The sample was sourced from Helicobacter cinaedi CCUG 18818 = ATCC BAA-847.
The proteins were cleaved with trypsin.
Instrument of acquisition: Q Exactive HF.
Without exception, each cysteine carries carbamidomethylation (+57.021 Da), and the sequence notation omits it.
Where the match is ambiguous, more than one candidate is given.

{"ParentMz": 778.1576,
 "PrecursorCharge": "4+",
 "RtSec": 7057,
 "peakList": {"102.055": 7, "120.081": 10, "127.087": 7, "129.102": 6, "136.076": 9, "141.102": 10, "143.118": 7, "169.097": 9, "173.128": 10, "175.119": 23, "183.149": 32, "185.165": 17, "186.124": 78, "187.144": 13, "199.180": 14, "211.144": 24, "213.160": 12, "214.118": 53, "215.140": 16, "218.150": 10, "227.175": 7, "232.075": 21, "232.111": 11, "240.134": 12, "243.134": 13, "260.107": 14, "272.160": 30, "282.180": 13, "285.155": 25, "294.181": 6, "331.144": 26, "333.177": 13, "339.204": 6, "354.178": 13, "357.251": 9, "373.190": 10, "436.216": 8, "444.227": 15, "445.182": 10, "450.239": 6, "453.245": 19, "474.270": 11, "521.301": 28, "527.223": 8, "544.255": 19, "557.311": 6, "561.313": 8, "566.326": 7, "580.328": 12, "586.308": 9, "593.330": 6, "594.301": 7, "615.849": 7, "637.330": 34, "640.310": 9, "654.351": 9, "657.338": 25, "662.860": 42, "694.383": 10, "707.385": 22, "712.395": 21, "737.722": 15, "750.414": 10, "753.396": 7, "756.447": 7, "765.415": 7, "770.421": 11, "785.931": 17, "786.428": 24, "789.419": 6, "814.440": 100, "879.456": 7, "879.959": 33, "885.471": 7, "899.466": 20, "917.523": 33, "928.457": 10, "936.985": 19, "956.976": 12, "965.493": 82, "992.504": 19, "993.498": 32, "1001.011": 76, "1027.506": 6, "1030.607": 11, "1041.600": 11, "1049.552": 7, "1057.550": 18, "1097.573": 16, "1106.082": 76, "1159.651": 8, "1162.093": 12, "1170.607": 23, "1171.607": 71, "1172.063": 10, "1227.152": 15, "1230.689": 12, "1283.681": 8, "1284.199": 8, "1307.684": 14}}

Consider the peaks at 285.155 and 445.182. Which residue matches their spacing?
The two peaks differ by 160.027; this matches cysteine (C) with carbamidomethylation, residue mass 160.031.

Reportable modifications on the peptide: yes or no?
No modifications to list.

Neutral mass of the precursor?
Multiplying (m/z − 1.00728) by 4 gives a neutral mass of 3108.601 Da.

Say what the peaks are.
  175.119 y1 +R
  756.447 y6
  1041.600 y8 +RE
  521.301 y8 2+
  662.860 y11 2+ +PAD
  712.395 y12 2+ +V
  785.931 y13 2+ +F
  814.440 y14 2+ +G
  879.959 y15 2+ +M
  936.985 y16 2+ +N
  965.493 y17 2+ +G
  1001.011 y18 2+ +A
  1057.550 y19 2+ +L
  1106.082 y20 2+ +P
  737.722 y20 3+
  1170.607 y21 2+ +E
  1227.152 y22 2+ +I
  1283.681 y23 2+ +I
  214.118 b2 +NV
  285.155 b3 +A
  445.182 b4 +C
  544.255 b5 +V
  657.338 b6 +I
  770.421 b7 +I
  899.466 b8 +E
  654.351 y11-NH3 2+
  928.457 y16-NH3 2+
  956.976 y17-NH3 2+
  992.504 y18-NH3 2+
  1097.573 y20-NH3 2+
  1162.093 y21-NH3 2+
  527.223 b5-NH3
  640.310 b6-NH3
  753.396 b7-NH3
  186.124 a2
  141.102 internal PA-CO
  169.097 internal PA
  183.149 internal PL-CO
  185.165 internal VI-CO
  199.180 internal II-CO
  211.144 internal PL
  213.160 internal VI
  215.140 internal IE-CO
  227.175 internal II
  232.075 internal AC
  232.111 internal CV-CO
  243.134 internal IE
  260.107 internal CV
  282.180 internal PLA
  331.144 internal VAC
  339.204 internal PLAG
  373.190 internal CVI
  444.227 internal ACVI
  453.245 internal PLAGN
  102.055 immonium E
  120.081 immonium F
  786.428 y13 2+ M+1

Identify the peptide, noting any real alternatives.
NVACVIIEPLAGNMGFVPADREFLHALR
Confidence: almost certain
Probably mixed in: GLSQAHLPLIEALNNATFLNAK [z=3] - y2 218.150, b6 594.301, b7 707.385, b9 917.523, b10 1030.607, b11 1159.651, b12 1230.689